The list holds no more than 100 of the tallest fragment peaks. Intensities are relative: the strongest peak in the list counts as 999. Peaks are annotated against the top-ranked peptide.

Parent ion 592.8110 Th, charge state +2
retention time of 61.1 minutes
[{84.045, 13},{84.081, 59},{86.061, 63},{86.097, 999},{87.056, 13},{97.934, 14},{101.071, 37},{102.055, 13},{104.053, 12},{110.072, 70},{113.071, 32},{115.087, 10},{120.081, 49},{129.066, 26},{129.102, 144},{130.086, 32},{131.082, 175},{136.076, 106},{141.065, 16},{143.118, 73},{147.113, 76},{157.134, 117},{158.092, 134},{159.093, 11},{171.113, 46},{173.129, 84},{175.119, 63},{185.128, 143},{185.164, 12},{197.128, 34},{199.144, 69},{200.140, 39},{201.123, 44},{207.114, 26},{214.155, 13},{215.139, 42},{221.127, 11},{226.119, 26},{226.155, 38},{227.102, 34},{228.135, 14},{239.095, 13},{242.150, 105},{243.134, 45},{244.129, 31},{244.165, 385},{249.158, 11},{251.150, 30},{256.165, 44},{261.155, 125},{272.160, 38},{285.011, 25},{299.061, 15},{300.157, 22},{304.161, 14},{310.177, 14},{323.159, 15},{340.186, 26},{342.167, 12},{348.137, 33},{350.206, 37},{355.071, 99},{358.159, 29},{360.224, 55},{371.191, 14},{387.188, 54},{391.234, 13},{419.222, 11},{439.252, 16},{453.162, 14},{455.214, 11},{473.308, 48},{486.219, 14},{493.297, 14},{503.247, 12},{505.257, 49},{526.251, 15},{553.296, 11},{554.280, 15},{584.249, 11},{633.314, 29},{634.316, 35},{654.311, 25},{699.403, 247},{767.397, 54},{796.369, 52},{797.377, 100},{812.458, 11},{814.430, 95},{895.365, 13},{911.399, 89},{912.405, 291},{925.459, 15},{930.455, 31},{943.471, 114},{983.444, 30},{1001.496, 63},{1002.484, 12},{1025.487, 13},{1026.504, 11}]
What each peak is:
147.113  y1 +K
261.155  y2 +N
360.224  y3 +V
473.308  y4 +L
699.403  y6 +PE
350.206  y6(2+)
814.430  y7 +D
943.471  y8 +E
129.066  b2 +AG
242.150  b3 +I
371.191  b4 +E
486.219  b5 +D
129.102  y1-H2O
130.086  y1-NH3
244.129  y2-NH3
925.459  y8-H2O
101.071  a2
214.155  a3
300.157  int. GIE
340.186  int. PEL
358.159  int. IED
439.252  int. PELV
455.214  int. IEDP
553.296  int. PELVN
84.045  immonium E-H2O
84.081  immonium K-NH3
86.097  immonium L/I
87.056  immonium N
102.055  immonium E
Suggested sequence: AGIEDPELVNK
Confidence: 0.99
Mods: none
Chemical formula: C51H85N13O19
Error: -0.9 ppm
Share of listed intensity explained: 41%
Bonds covered: 8 of 10
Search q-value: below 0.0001
Source protein: Uncharacterized protein (NEMVEDRAFT_v1g202784, A7RVK8)
Protein's organism: Nematostella vectensis
Residues whose order the peaks leave open: A1-G2, P6-E7

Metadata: Sample source (organism): Nematostella vectensis. Eggs dejellied with cysteine; lysis in 8 M urea/ammonium bicarbonate, DTT/iodoacetamide, trypsin digestion, C18 StageTip desalting; nanoUHPLC 180-min gradient on 50 cm PepMap C18, Q Exactive Plus, data-dependent top-15 HCD. Proteins were subjected to digestion with trypsin. For these spectra the fragmentation method was HCD.